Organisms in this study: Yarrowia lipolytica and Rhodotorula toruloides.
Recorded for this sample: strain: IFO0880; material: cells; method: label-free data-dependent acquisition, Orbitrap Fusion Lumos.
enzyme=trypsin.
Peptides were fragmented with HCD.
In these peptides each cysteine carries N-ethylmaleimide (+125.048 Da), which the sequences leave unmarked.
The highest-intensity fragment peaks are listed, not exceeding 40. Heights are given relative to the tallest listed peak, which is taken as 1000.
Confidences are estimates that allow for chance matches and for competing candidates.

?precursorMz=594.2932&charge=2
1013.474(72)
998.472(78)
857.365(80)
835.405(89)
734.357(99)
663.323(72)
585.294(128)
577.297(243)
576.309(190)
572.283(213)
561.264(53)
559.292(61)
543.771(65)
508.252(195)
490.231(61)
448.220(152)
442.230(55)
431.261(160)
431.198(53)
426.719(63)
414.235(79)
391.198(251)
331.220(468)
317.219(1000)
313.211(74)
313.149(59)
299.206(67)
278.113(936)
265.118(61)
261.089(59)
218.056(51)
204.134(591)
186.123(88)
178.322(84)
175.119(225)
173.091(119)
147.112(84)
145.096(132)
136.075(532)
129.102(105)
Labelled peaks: immonium Y (136.075), a2 (145.096), b2 (173.091), y1 (175.119), y2-H2O (313.211), y2 (331.220), y7++ (426.719), b5-H2O (490.231), y8++ (508.252), y9++ (543.771), b6-H2O (561.264), precursor-H2O++ (585.294), y5-NH3 (663.323), y6-NH3 (734.357), y7-NH3 (835.405), b8 (857.365), y8-NH3 (998.472), b9 (1013.474)
Best match: TAYTAAYDRR [confident]
Modified residues: none | Calculated monoisotopic mass: 1186.5731 Da | Error: -1.0 ppm | Matched intensity: 36% | Bond coverage: 5 of 9 | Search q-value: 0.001 | Order taken from the database: T4-D8